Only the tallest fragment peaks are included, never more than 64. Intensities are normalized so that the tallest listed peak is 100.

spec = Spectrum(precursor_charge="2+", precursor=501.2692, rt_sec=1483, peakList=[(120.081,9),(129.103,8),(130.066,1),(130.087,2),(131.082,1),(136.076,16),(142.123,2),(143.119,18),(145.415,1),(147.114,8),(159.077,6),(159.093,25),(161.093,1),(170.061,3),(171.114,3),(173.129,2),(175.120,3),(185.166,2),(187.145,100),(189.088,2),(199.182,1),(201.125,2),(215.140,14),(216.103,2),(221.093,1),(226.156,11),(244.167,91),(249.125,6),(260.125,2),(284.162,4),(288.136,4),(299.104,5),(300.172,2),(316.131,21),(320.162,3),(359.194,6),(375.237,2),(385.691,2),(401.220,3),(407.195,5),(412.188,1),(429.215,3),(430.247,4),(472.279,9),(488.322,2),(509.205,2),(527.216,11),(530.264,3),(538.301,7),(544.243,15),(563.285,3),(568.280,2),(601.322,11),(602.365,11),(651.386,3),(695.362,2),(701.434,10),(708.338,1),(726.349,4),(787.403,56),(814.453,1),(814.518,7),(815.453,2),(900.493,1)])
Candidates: {"TLWEIDPK": "99%"}
Mods: none
Monoisotopic mass: 1000.5229 Da
Mass error: +0.9 ppm
Intensity explained: 70%
Bond coverage: 7 of 7
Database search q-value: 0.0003
Source protein: Uncharacterized protein (KsCSTR_31390, Q1Q4Y4)
Location: 147-154
Taxon: Kuenenia stuttgartiensis
Residues the ladder does not order: none
Identified fragments: 129.10 y1-H2O; 130.09 y1-NH3; 147.11 y1; 159.09 Imm-W; 187.15 a2; 215.14 b2; 226.16 y2-H2O; 244.17 y2; 288.14 int. WE-CO; 300.17 int. LW; 316.13 int. WE; 359.19 y3; 385.69 y6-NH3++; 401.22 b3; 429.22 int. LWE; 472.28 y4; 530.26 b4; 544.24 int. WEID; 601.32 y5; 787.40 y6; 900.49 y7

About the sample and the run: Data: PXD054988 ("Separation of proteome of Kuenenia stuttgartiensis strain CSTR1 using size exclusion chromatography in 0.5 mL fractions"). The sample originates from Candidatus Kuenenia stuttgartensis. Digestion enzyme: trypsin. MS instrument: Orbitrap Fusion | fragmentation: HCD.